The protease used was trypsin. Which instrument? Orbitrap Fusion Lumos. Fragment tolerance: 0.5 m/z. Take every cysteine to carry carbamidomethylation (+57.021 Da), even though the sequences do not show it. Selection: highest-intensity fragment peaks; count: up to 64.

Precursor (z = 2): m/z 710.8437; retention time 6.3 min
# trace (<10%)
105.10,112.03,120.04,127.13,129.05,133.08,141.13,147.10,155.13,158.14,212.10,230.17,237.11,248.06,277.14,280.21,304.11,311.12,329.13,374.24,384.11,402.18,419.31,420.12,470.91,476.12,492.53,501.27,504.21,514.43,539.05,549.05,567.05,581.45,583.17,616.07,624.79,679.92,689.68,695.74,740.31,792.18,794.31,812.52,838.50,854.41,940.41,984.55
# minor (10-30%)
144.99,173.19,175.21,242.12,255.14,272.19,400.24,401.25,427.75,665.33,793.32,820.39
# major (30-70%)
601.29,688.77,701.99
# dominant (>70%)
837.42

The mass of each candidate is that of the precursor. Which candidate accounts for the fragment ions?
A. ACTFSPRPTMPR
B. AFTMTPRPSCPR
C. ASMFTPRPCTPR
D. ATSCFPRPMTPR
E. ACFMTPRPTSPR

Option D, ATSCFPRPMTPR. In terms of matched b and y ions, the counts are 9 for A, 4 for B, 4 for C, 13 for D and 2 for E.

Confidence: 0.99
Peak labels: 175.21 (y1) | 272.19 (y2) | 504.21 (y4) | 601.29 (y5) | 854.41 (y7) | 427.75 (y7^2+) | 501.27 (y8^2+) | 624.79 (y10^2+) | 173.19 (b2) | 820.39 (b7) | 158.14 (y1-17) | 255.14 (y2-17) | 740.31 (y6-17) | 837.42 (y7-17) | 984.55 (y8-17) | 155.13 (b2-18) | 242.12 (b3-18) | 144.99 (a2) | 701.99 (precursor-18^2+) | 120.04 (imm F) | 838.50 (y7-17 M+1)